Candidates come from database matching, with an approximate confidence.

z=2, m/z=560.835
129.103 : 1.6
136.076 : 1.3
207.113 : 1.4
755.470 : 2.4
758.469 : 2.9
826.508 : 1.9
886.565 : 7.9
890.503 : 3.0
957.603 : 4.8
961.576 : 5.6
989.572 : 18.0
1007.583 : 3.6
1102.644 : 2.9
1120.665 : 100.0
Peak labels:
- y6, 758.469
- y7, 886.565
- y8, 957.603
- b7, 890.503
- b8, 989.572
- a2, 207.113
- a8, 961.576
- precursor, 1120.665
- imm. Y, 136.076
Top candidate: YAKKRGWVL
Reliability: almost certain
Modifications: none
Elemental formula: C54H85N15O11
Monoisotopic mass: 1119.6553 Da
Share of listed intensity explained: 92%
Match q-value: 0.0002
Source protein: 26S proteasome non-ATPase regulatory subunit 8 (PSMD8, P48556)
Species: Homo sapiens
Stretches of unproven order: K4-W7

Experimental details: The sample was sourced from Homo sapiens. The sample: strain: C8166; material: T cell line cells; treatment: uninfected; extract: HLA class I-bound peptides (W6/32 immunoprecipitation). The spectra come from peptides that were not subjected to protease digestion. Instrument = Orbitrap Fusion Lumos.